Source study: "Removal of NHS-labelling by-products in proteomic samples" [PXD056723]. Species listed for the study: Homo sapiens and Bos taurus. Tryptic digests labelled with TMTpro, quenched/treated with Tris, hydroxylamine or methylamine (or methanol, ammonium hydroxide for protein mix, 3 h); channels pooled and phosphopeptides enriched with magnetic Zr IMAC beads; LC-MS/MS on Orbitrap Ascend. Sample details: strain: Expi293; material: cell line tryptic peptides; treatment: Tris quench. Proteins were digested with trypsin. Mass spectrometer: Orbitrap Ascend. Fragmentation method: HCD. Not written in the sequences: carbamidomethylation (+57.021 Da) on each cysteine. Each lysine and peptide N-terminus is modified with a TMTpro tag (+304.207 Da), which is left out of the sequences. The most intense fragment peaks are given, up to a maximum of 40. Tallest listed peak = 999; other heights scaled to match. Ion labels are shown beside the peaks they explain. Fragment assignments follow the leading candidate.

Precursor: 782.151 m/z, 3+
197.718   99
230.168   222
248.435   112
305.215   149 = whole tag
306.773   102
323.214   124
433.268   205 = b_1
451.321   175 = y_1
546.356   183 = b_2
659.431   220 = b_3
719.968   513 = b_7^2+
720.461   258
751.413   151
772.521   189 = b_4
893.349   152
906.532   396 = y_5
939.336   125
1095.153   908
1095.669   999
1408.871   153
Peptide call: QLLLSFKPVMQK (near certain)
PTMs: only the fixed ones | Elemental formula: C91[13C]21H189N19[15N]6O25S | Monoisotopic mass: 2343.4534 Da | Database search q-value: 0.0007 | Neutral mass: 2343.431 Da | Order taken from the database: S5-K7, P8-Q11